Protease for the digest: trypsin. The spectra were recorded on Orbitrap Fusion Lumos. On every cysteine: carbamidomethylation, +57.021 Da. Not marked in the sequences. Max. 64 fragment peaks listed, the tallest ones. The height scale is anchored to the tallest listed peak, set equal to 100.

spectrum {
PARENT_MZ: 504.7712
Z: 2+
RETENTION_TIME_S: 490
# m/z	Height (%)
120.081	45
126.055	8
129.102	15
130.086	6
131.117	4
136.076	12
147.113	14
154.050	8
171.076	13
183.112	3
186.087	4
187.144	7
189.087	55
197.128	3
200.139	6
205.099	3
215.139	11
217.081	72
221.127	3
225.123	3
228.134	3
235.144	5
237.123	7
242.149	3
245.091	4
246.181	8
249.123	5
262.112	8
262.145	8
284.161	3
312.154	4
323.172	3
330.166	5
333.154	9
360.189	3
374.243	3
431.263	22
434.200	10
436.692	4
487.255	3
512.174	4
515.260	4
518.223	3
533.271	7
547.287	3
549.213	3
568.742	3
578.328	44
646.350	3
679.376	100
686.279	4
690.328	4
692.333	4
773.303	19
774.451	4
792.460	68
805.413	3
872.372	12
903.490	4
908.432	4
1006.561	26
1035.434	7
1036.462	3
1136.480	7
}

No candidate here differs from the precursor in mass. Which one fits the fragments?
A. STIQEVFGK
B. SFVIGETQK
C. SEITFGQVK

C, peptide SEITFGQVK. How many b and y ions match? 3 for A, 1 for B and 9 for C.

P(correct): 99%
Labelled peaks:
mz,ion
120.081,immonium F
129.102,y1-H2O
130.086,y1-NH3
147.113,y1
186.087,internal GQ
187.144,internal IT-CO
189.087,a2
197.128,internal IT-H2O
200.139,internal QV-CO
205.099,internal FG
215.139,internal IT
217.081,b2
221.127,internal TF-CO
228.134,internal QV
246.181,y2
249.123,internal TF
312.154,b3-H2O
330.166,b3
333.154,internal FGQ
374.243,y3
431.263,y4
434.200,internal TFGQ
578.328,y5
679.376,y6
774.451,y7-H2O
792.460,y7
903.490,y8-H2O